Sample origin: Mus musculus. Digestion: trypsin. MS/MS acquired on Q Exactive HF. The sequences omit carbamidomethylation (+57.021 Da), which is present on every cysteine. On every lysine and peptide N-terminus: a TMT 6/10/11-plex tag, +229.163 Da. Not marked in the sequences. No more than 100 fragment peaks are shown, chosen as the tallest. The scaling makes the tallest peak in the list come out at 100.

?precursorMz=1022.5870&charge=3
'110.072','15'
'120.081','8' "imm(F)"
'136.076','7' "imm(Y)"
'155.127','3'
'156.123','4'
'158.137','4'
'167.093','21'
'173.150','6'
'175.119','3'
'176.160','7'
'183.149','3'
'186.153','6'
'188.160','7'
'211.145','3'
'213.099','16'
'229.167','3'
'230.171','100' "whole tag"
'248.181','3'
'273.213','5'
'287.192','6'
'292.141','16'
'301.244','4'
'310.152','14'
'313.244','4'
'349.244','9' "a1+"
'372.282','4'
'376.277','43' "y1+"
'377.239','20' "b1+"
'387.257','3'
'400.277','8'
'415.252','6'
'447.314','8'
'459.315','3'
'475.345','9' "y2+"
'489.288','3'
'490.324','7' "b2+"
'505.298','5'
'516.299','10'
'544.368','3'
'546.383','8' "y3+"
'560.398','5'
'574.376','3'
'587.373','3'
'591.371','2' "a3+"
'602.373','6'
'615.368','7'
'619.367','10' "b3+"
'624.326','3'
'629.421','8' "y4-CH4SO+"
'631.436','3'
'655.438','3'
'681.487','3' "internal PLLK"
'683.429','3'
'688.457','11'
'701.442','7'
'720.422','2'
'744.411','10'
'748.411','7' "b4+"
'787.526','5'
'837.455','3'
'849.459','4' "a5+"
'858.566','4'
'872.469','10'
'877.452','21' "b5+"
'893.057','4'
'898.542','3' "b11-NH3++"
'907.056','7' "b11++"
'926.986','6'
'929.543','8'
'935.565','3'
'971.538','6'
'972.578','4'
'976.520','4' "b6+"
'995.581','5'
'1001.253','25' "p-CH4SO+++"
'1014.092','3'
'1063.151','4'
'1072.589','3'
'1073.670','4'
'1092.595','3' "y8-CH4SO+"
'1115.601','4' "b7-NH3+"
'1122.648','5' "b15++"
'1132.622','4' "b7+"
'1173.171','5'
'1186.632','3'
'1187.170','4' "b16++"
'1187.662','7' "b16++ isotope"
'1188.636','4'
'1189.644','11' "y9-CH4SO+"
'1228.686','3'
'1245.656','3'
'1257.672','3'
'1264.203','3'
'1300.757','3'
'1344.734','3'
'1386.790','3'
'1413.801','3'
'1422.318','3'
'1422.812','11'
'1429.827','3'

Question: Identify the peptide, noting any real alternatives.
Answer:
#1 FLEEEVRPLLKPYGNEM(+15.99)AVK (0.99)

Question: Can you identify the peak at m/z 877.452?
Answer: Identity of m/z 877.452: b5+ - the first 5 residues (FLEEE), charge 1+.